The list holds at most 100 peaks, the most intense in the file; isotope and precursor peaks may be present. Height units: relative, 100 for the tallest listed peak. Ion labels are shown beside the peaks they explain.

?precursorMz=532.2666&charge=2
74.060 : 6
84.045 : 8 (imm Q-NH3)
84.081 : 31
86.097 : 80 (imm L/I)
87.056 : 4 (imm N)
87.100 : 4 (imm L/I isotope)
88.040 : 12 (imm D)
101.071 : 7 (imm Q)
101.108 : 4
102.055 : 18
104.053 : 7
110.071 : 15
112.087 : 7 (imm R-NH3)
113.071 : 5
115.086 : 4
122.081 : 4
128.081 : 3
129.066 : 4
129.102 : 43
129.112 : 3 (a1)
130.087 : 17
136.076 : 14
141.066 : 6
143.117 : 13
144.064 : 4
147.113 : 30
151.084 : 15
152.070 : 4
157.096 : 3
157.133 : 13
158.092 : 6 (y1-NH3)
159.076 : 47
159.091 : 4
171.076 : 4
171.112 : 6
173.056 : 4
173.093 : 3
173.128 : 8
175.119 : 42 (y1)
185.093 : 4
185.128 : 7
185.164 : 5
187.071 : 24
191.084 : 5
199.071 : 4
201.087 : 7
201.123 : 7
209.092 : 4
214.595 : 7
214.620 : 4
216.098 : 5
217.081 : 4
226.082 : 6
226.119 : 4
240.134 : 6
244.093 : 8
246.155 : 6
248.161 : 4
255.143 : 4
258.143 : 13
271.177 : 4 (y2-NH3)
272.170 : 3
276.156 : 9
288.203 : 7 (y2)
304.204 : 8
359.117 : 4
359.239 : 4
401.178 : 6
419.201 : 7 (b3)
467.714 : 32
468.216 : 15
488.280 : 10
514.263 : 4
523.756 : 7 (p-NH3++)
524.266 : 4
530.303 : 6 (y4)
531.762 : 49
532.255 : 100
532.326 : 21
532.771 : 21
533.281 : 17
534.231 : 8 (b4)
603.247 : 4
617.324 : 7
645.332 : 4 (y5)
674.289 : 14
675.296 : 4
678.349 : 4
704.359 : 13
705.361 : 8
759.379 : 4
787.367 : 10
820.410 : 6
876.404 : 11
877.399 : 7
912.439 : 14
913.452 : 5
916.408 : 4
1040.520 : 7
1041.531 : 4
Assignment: RFDDQNLR
Conf.: 0.95
Runners-up: none close
PTMs: none; Formula: C44H70N16O15; Monoisotopic mass: 1062.5207 Da; Mass error: -1.9 ppm; Backbone bonds with an ion: 4 of 7
Apparently also in the isolation window: DAGDSEELAR, charge 2, m/z 531.74; its peaks: 187.071 -> b2; 244.093 -> b3; 246.155 -> y2; 359.117 -> b4; 359.239 -> y3; 488.280 -> y4; 617.324 -> y5; 704.359 -> y6; 876.404 -> y8

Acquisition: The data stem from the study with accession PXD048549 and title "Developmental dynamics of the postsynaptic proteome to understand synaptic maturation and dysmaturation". Species listed for the study: Callithrix jacchus and Mus musculus. The study tracks how the protein composition of the postsynaptic density changes during brain development in mice (2 to 12 weeks) and common marmosets (0 to 24 months) using label-free proteomics of purified postsynaptic density fractions. This dataset holds a single marmoset brain run, so it supports no within-dataset comparison. Recorded for this sample: health: normal; time: adult; extract: postsynaptic density fraction. Peptides were generated by digestion with trypsin. Fragmentation: HCD; instrument: Q Exactive HF-X.